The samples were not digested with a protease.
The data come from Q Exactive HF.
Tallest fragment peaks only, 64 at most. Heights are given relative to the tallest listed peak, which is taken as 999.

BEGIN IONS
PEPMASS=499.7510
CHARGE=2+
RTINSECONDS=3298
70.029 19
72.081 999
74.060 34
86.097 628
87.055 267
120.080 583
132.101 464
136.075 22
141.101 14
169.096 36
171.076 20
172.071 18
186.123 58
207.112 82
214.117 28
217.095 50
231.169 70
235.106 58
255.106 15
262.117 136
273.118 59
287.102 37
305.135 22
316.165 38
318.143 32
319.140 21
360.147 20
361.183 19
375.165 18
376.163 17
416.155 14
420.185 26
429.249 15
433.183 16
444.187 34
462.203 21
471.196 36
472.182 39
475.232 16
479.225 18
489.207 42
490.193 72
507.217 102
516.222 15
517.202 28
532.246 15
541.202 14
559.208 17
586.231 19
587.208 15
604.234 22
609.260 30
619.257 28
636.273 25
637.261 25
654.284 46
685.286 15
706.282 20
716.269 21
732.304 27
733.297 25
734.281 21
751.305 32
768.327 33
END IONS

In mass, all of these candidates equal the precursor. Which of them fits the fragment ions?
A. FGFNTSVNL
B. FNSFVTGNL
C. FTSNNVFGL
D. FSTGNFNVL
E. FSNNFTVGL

Selected: D, FSTGNFNVL. Matching b and y ions: 2 for A, 2 for B, 1 for C, 6 for D and 2 for E.

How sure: 0.98
Interpreted peaks:
y1: 132.101
y2: 231.169
b2: 235.106
b5: 507.217
b6: 654.284
b7: 768.327
b2-H2O: 217.095
b3-H2O: 318.143
b4-H2O: 375.165
b5-H2O: 489.207
b5-NH3: 490.193
b6-H2O: 636.273
b6-NH3: 637.261
b7-NH3: 751.305
a2: 207.112
a5: 479.225
int(GN): 172.071
int(NV-CO): 186.123
int(NV): 214.117
int(TGN-H2O): 255.106
int(NF): 262.117
int(TGN): 273.118
int(GNF): 319.140
int(STGN): 360.147
int(FNV): 361.183
int(TGNF): 420.185
int(GNFN): 433.183
immonium V: 72.081
immonium T: 74.060
immonium L/I: 86.097
immonium N: 87.055
immonium F: 120.080